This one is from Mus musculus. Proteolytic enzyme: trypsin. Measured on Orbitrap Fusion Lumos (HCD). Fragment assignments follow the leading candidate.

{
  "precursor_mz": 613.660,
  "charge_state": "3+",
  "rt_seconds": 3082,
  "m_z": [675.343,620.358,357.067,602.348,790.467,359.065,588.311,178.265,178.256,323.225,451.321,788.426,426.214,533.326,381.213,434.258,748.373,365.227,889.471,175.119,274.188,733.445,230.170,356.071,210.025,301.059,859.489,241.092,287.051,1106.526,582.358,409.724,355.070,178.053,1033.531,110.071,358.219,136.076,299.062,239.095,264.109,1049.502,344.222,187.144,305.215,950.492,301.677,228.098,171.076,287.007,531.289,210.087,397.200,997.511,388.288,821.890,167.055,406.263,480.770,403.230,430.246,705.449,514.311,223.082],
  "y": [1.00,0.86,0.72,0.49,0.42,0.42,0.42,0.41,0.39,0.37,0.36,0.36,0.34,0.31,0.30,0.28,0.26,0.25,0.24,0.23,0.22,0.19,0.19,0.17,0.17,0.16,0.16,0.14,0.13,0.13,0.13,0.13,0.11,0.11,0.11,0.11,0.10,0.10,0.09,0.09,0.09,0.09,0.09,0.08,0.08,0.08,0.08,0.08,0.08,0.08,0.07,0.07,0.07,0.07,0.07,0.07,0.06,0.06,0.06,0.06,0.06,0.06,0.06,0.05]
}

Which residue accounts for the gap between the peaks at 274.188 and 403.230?
Gap of 129.042 observed, consistent with residue mass 129.043 for glutamate (E).

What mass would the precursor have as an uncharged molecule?
1837.958 Da, the result of (m/z minus 1.00728) times 3.

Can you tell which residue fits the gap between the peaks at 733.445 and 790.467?
Observed 57.022, residue mass 57.021, matched to glycine (G).

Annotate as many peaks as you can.
y1 +R 175.119 | y2 +V 274.188 | y3 +E 403.230 | y4 +Q 531.289 | y5 +G 588.311 | y6 +S 675.343 | y7 +L 788.426 | y8 +T 889.471 | y9 +C(cam) 1049.502 | y10 +G 1106.526 | b1 +(tmtpro)-E 434.258 | b2 +V 533.326 | b3 +S 620.358 | b4 +L 733.445 | b5 +G 790.467 | b6 +C(cam) 950.492 | b3-H2O 602.348 | b7-H2O 1033.531 | a1 406.263 | a4 705.449 | intact tag 305.215

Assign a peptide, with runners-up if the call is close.
(tmtpro)-EVSLGC(cam)TLSGQEVR, probability 0.99

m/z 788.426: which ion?
m/z 788.426: y7, the last 7 residues (LSGQEVR), charge 1+.

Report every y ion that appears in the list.
y1, y2, y3, y4, y5, y6, y7, y8, y9 and y10.

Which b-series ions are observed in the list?
b1, b2, b3, b4, b5 and b6.

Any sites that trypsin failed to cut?
Missed cleavages: none.